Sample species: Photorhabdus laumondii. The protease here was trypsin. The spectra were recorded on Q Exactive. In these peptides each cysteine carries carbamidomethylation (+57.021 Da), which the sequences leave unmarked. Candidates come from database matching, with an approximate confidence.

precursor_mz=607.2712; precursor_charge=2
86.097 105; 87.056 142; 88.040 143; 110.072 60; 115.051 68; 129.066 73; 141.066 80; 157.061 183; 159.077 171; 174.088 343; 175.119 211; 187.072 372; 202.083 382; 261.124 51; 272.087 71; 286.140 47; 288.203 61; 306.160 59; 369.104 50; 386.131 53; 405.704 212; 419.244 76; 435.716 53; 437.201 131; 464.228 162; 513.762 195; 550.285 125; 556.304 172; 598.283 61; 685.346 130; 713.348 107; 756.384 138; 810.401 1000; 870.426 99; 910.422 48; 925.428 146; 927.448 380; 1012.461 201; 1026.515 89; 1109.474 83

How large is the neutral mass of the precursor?
Neutral mass = 2 × (m/z − 1.00728) = 1212.528 Da.

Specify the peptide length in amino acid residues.
Residues: 10.

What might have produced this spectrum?
NSSDPYLMMR (99%)

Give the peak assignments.
mz,ion
810.401,y6
202.083,b2
174.088,a2
405.704,y6^2
175.119,y1
1012.461,y8
925.428,y7
88.040,imm D
87.056,a1
437.201,y3
550.285,y4
713.348,y5
86.097,imm L/I
272.087,b3-NH3
306.160,y2
386.131,b4-H2O
261.124,internal PY

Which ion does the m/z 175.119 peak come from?
That peak, m/z 175.119, is y1: the last residue (R), charge 1+.

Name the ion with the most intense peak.
m/z: 810.401 | Ion: y6 | Description: the last 6 residues (PYLMMR), charge 1+

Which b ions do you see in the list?
b2.

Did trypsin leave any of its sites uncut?
It has none.